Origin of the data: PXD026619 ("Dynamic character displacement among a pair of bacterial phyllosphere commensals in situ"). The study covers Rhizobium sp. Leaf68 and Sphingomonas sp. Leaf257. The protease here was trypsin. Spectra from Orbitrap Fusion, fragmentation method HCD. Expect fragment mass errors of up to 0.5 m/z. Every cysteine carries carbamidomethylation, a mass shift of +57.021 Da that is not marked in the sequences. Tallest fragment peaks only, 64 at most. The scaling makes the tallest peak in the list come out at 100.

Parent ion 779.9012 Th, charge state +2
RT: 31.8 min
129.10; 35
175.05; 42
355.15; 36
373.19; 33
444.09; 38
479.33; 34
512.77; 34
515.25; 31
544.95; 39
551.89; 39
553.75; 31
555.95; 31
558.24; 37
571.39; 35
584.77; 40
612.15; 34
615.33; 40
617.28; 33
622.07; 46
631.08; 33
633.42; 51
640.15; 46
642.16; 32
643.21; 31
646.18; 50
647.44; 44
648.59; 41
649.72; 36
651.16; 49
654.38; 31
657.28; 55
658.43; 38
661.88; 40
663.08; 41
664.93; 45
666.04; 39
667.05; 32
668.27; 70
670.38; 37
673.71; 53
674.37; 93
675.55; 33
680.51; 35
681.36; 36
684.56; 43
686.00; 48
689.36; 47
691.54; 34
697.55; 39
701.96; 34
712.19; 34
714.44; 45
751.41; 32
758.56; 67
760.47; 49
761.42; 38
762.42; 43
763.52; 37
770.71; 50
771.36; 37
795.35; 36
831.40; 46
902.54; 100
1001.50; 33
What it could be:
1. [+43.0058]-GQSGANVAAATEVGKR (90%)
Mods: carbamylation on the N-terminus
Formula: C62H107N23O24
Mass error: +1.2 ppm
Cleavages seen: 8 of 15
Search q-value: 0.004
Precursor neutral mass: 1557.788 Da
Order not shown by the fragments: G1-G4, T11-K15
Peak identities:
y1: 175.05
b4-H2O: 355.15
b4: 373.19
b5: 444.09
b6: 558.24
b7: 657.28
y6: 689.36
y7: 760.47
parent-H2O 2+: 770.71
y8: 831.40
y9: 902.54
y10: 1001.50